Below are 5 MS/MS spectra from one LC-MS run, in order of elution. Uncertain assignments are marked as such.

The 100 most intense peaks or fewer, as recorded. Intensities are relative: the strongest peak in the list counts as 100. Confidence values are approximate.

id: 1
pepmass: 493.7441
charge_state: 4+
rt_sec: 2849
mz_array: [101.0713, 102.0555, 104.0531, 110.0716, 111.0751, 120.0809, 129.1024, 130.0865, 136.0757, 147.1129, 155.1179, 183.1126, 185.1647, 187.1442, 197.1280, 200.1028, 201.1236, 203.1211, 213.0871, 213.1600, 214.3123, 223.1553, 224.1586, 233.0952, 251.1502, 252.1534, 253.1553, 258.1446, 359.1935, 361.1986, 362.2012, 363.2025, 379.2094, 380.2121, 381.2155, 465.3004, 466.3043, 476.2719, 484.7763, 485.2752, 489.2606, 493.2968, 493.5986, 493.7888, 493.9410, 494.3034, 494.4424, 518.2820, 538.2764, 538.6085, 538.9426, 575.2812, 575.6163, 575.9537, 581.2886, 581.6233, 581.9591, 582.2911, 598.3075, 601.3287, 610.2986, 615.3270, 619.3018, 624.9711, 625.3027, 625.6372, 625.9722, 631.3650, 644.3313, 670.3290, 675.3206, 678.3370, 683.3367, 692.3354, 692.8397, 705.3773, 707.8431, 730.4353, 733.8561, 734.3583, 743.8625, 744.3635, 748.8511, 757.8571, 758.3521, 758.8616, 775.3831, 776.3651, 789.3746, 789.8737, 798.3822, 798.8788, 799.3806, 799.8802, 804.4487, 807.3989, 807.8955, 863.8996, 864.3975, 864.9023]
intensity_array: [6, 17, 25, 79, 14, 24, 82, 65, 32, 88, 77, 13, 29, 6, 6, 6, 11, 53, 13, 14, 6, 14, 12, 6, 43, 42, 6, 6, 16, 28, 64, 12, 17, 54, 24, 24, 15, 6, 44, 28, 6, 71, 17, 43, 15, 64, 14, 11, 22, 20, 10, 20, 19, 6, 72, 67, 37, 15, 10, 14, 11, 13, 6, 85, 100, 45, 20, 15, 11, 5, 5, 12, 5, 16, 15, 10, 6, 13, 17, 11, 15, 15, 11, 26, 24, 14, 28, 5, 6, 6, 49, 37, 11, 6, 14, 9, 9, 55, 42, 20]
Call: none found

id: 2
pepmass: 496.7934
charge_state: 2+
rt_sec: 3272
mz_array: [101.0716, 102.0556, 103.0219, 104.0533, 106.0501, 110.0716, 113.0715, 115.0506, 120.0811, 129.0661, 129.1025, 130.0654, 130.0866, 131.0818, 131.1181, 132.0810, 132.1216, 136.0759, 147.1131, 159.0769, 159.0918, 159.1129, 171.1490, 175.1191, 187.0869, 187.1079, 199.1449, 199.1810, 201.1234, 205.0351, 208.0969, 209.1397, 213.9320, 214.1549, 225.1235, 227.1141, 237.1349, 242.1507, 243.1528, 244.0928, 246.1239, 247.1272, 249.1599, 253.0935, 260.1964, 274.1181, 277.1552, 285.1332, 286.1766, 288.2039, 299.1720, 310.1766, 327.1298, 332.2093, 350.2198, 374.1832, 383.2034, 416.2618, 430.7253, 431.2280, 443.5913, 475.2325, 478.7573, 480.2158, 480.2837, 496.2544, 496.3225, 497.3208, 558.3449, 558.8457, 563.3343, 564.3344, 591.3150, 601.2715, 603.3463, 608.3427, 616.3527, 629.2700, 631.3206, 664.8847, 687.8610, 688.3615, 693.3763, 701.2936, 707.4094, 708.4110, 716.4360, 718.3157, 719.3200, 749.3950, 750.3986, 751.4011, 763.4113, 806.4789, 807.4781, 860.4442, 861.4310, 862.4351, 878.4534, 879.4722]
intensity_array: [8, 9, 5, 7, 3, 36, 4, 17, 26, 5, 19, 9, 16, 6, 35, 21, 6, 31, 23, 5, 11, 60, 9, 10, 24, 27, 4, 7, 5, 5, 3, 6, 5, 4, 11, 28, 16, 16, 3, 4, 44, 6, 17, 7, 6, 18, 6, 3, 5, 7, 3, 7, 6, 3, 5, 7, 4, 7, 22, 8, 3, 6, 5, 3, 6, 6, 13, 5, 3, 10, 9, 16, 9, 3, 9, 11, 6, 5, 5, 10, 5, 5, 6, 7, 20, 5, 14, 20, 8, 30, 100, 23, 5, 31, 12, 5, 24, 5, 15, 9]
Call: SVVVQGLYK
Estimated confidence: 99%
Peak annotations: a2+ at 159.11, imm. Y at 136.08, y7+ at 806.48, b2+ at 187.11, y1+ at 147.11, y6+ at 707.41, y1-H2O+ at 129.10, y1-NH3+ at 130.09, y7+ isotope at 807.48, y5+ at 608.34, y5-NH3+ at 591.32, imm. Q at 101.07, y2+ at 310.18, y4+ at 480.28, y6+ isotope at 708.41, b3+ at 286.18, int. QGL at 299.17

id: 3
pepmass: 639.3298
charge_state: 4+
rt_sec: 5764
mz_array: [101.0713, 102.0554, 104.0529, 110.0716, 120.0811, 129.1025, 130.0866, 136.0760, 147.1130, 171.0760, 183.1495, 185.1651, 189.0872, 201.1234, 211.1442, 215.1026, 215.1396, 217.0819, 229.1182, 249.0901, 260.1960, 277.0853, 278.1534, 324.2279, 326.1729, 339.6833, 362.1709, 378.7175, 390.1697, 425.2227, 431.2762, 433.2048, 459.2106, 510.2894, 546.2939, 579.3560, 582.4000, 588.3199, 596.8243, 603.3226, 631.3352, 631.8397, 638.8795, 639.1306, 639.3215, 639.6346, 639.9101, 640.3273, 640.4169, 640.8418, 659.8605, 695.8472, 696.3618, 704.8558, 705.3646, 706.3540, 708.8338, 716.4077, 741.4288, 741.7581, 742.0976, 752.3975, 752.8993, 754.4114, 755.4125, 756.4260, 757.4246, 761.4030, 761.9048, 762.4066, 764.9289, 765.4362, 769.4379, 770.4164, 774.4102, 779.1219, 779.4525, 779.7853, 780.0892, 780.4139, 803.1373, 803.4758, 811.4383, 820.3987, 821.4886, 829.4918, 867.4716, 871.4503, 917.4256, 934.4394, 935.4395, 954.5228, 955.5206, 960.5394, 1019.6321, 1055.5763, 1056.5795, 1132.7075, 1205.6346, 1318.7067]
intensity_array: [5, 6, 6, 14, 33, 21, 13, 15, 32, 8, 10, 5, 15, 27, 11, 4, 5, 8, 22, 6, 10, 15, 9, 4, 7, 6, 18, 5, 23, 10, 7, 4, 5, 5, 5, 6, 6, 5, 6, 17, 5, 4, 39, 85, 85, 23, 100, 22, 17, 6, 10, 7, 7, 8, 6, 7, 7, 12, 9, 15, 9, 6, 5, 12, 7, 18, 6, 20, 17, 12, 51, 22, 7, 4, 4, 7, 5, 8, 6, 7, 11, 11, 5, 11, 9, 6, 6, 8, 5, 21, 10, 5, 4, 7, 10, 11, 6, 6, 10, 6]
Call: SEGRYLNNVIESHTDFIFATIK
Estimated confidence: 99%
Peak annotations: imm. F at 120.08, y1+ at 147.11, y1-H2O+ at 129.10, b8+ at 934.44, y13++ at 761.40, y13++ isotope at 761.90, imm. Y at 136.08, a2+ at 189.09, imm. H at 110.07, y1-NH3+ at 130.09, y13++ 2nd isotope at 762.41, b7+ at 820.40, y9+ at 1055.58, y2+ at 260.20, b8+ isotope at 935.44, y7-H2O+ at 821.49, y12++ at 704.86, b2+ at 217.08, y12-H2O++ at 695.85, b6+ at 706.35, y5+ at 579.36, y20+++ at 780.09, imm. E at 102.06, y9+ isotope at 1056.58, y13-H2O++ at 752.40, y10++ at 596.82, b8-NH3++ at 459.21, y13-H2O++ isotope at 752.90, y11-H2O++ at 631.34, b8-NH3+ at 917.43, y8+ at 954.52, y8+ isotope at 955.52, y11-H2O++ isotope at 631.84

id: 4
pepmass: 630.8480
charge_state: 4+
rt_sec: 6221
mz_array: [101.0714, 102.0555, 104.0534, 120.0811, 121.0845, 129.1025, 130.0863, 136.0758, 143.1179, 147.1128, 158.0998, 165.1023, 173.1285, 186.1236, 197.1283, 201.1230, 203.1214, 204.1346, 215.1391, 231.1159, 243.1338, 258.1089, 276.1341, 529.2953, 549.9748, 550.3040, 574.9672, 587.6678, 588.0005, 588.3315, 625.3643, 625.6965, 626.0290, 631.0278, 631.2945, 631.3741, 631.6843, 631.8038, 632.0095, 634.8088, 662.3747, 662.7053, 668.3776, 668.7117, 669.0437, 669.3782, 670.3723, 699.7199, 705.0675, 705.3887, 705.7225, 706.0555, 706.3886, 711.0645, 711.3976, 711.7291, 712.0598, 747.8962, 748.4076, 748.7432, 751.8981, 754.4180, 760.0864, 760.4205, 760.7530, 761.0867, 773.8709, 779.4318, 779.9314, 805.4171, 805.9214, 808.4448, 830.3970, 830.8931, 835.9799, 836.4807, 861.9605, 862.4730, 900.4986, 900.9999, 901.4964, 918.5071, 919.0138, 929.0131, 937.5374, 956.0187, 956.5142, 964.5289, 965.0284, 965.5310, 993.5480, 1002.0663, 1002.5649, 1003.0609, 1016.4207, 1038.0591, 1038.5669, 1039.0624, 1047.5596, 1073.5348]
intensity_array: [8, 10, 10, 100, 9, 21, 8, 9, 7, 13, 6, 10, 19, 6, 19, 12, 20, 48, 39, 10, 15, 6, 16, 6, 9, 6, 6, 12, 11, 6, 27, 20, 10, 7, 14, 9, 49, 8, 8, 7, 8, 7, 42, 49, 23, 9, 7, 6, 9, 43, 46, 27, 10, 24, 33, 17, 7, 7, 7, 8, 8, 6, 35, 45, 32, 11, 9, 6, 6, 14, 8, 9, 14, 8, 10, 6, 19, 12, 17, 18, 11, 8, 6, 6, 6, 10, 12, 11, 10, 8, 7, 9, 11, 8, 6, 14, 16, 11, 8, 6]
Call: ELFQELLTLETRRSVSLSVDGK
Estimated confidence: 99%
Peak annotations: imm. F at 120.08, y18+++ isotope at 668.71, y2+ at 204.13, y20+++ isotope at 760.42, y7+ at 705.39, y18+++ at 668.38, a2+ at 215.14, y20+++ at 760.09, y19+++ isotope at 711.40, y20+++ 2nd isotope at 760.75, y17+++ at 625.36, y19+++ at 711.06, y18+++ 2nd isotope at 669.04, y1-H2O+ at 129.10, y17+++ isotope at 625.70, int. SL-CO at 173.13, y19+++ 2nd isotope at 711.73, int. FQ at 276.13, b2+ at 243.13, y1+ at 147.11, y16+++ at 587.67, int. SL at 201.12, y16+++ isotope at 588.00, y20+++ 3rd isotope at 761.09, y18++ isotope at 1002.56, y17+++ 2nd isotope at 626.03, a1+ at 102.06, y7+ isotope at 706.39, y18++ at 1002.07, imm. F isotope at 121.08, y15+++ at 549.97, y18+++ 3rd isotope at 669.38, y18++ 2nd isotope at 1003.06, y1-NH3+ at 130.09, imm. Q at 101.07, y19+++ 3rd isotope at 712.06, y18-NH3++ at 993.55, y15+++ isotope at 550.30, y17++ at 937.54, y2-H2O+ at 186.12, y16+++ 2nd isotope at 588.33, int. QE at 258.11

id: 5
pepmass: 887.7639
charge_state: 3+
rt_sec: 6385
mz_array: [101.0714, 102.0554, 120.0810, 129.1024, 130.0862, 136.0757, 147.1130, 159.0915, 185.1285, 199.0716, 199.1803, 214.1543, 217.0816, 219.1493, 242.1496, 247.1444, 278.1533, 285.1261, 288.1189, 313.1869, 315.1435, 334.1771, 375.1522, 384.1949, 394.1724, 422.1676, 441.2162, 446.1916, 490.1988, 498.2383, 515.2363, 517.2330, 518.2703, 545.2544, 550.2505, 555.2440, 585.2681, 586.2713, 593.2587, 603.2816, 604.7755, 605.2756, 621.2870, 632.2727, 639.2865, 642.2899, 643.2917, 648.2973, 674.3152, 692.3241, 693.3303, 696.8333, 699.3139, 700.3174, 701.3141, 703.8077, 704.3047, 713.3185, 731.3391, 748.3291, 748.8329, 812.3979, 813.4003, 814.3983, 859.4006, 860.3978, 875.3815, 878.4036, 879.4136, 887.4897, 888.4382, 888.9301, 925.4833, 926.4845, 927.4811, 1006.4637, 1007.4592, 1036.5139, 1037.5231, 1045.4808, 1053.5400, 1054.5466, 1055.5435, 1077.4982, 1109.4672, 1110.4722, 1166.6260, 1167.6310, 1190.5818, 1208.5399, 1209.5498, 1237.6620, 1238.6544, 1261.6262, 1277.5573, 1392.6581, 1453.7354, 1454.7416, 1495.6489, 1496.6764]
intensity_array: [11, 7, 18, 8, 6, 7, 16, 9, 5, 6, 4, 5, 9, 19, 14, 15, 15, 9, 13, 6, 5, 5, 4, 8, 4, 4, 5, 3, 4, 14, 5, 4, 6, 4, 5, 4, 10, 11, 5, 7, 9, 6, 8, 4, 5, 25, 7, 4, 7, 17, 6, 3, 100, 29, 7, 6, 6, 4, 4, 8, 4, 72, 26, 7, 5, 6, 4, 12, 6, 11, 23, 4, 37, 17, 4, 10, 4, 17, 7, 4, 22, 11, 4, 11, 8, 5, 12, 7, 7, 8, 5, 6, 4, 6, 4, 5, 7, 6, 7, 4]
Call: VFSSEAAWQCVSEALQILGGSGYMK
Estimated confidence: 99%
Peak annotations: y7+ at 699.31, y8+ at 812.40, y9+ at 925.48, y7+ isotope at 700.32, y8+ isotope at 813.40, y6+ at 642.29, y10+ at 1053.54, a2+ at 219.15, imm. F at 120.08, y9+ isotope at 926.48, b7+ at 692.32, y10-NH3+ at 1036.51, y1+ at 147.11, b2+ at 247.14, y2+ at 278.15, y4+ at 498.24, int. LQ at 242.15, int. SEA at 288.12, y11+ at 1166.63, b8+ at 878.40, y10+ isotope at 1054.55, imm. Q at 101.07, y5+ at 585.27, b9+ at 1006.46, imm. W at 159.09, int. SE at 217.08, b10+ at 1109.47, y1-H2O+ at 129.10, b6+ at 621.29, b11+ at 1208.54, y8+ 2nd isotope at 814.40, imm. E at 102.06, imm. Y at 136.08, y6+ isotope at 643.29, b7-H2O+ at 674.32, y11+ isotope at 1167.63, b6-H2O+ at 603.28, b14+ at 1495.65, y14+ at 1453.74, y10-NH3+ isotope at 1037.52, y12+ at 1237.66, b8-H2O+ at 860.40, y1-NH3+ at 130.09, b8+ isotope at 879.41, int. SE-H2O at 199.07, b7+ isotope at 693.33, y14+ isotope at 1454.74, y10-H2O++ at 518.27, int. ALQ at 313.19, y3+ at 441.22, int. LQ-CO at 214.15, int. WQ at 315.14, b11+ isotope at 1209.55, int. AL at 185.13, b5+ at 550.25, b3+ at 334.18, b10+ isotope at 1110.47, y9+ 2nd isotope at 927.48, y10+ 2nd isotope at 1055.54, b9+ isotope at 1007.46, b12-H2O+ at 1277.56, int. SSEA at 375.15

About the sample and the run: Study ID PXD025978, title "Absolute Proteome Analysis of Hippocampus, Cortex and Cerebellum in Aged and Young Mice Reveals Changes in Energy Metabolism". The sample was prepared from Mus musculus. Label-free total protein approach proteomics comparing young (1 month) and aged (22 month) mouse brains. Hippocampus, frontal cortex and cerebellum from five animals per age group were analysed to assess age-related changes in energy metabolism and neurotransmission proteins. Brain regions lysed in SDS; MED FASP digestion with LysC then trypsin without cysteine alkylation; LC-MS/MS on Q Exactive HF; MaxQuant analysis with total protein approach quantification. Conditions of this sample: strain: C57BL/10J; extract: SDS lysate, MED FASP LysC and trypsin digest. Cleaved with trypsin. The peptide ions were fragmented by HCD; the mass spectrometer was Q Exactive HF.